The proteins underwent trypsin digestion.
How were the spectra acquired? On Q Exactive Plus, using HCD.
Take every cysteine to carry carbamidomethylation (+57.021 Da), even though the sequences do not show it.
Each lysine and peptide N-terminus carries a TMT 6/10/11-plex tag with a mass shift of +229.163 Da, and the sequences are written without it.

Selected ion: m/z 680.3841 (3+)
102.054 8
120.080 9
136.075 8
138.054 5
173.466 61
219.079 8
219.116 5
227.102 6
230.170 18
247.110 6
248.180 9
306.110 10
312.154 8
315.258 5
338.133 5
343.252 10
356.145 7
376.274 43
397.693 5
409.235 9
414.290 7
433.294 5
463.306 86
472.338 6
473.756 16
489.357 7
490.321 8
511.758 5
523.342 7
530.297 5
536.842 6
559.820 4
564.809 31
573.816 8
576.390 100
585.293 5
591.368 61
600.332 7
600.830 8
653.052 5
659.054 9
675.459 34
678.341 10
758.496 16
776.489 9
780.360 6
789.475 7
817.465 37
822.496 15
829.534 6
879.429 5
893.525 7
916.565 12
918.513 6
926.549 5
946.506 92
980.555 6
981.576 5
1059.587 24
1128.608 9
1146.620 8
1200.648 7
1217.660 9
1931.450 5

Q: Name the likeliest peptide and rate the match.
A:
#1 IFTPEEISAM[Oxidation]VLSK (99%)

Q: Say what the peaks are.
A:
y1: 376.274
y2: 463.306
y3: 576.390
y4: 675.459
y5: 822.496
y6: 893.525
y7: 980.555
b1: 343.252
b2: 490.321
b3: 591.368
b5: 817.465
b6: 946.506
b7: 1059.587
b8: 1146.620
b9: 1217.660
y5-CH4SO: 758.496
y6-CH4SO: 829.534
y7-CH4SO: 916.565
b8-H2O: 1128.608
a1: 315.258
a6: 918.513
precursor-CH4SO^3+: 659.054
internal AM[Oxidation]: 219.079
internal M[Oxidation]V-CO: 219.116
internal PE: 227.102
internal M[Oxidation]V: 247.110
internal SAM[Oxidation]: 306.110
internal PEE-H2O: 338.133
internal PEE: 356.145
imm E: 102.054
imm F: 120.080
cleaved tag: 230.170

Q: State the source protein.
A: Endoplasmic reticulum chaperone BiP (CTHT_0044200, G0S916, Chaetomium thermophilum), residues 149 to 162.

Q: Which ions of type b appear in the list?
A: b1, b2, b3, b5, b6, b7, b8 and b9.